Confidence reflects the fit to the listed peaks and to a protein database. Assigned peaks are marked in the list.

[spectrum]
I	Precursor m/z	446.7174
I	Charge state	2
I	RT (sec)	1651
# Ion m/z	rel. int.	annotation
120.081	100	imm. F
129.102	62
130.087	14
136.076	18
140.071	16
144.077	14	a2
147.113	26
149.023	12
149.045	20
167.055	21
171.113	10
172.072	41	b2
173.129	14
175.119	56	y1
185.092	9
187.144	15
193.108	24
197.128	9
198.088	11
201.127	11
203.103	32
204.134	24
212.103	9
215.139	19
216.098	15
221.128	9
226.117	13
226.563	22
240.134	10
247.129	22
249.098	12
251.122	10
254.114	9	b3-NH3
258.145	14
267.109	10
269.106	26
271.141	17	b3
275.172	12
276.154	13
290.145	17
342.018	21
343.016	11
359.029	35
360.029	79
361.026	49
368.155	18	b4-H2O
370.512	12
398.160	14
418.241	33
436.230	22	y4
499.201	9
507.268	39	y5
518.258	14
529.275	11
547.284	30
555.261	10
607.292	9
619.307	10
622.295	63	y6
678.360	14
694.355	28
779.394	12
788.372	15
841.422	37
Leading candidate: NGVDAGFGR
Match confidence: almost certain
Other candidates: n/a
Modifications: none; Elemental formula: C37H57N13O13; Bonds covered: 5 of 8; Protein's organism: Fervidobacterium pennivorans; Precursor neutral mass: 891.420 Da

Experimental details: Sample: Fervidobacterium pennivorans DSM 9078. Sample conditions: strain: DSM 9078; genome: CP003260. The peptides result from digestion with trypsin. Acquired on Orbitrap Exploris 480.